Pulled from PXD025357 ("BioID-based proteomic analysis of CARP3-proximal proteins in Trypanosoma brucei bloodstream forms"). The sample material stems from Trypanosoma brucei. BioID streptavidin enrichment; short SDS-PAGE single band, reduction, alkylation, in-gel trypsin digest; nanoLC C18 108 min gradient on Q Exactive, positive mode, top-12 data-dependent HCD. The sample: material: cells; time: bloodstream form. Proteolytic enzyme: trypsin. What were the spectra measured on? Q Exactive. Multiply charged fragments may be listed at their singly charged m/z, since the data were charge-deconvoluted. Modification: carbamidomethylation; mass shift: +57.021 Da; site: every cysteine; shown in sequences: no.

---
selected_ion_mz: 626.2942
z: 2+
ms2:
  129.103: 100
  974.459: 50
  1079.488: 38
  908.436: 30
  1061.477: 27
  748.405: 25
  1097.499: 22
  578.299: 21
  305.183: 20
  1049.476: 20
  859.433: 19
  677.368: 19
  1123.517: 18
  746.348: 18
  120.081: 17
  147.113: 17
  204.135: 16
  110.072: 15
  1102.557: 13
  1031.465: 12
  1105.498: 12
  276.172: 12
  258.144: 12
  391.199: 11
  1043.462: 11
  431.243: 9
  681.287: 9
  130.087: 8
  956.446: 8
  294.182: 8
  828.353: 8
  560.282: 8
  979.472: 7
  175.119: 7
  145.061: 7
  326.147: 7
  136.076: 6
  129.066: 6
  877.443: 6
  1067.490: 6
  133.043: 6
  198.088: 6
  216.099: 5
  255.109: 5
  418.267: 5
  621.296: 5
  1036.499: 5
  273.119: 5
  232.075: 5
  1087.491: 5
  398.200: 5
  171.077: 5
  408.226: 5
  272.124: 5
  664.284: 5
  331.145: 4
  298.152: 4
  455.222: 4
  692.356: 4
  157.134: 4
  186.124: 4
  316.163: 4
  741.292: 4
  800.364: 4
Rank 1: AGSGACAVCITGK 99%
Mods: only the fixed ones | Formula: C49H86N16O18S2 | Explained intensity: 44% | Backbone bonds with an ion: 11 of 12
Fragment annotation:
- y1, 147.11
- y2, 204.14
- y3, 305.18
- y4, 418.27
- y5, 578.30
- y6, 677.37
- y7, 748.41
- y8, 908.44
- y9, 979.47
- y10, 1036.50
- y11, 1123.52
- b2, 129.07
- b3, 216.10
- b4, 273.12
- y1-H2O, 129.10
- y1-NH3, 130.09
- y2-H2O, 186.12
- y5-H2O, 560.28
- b3-H2O, 198.09
- b4-H2O, 255.11
- b5-H2O, 326.15
- int(CAV), 331.15
- imm C(cam), 133.04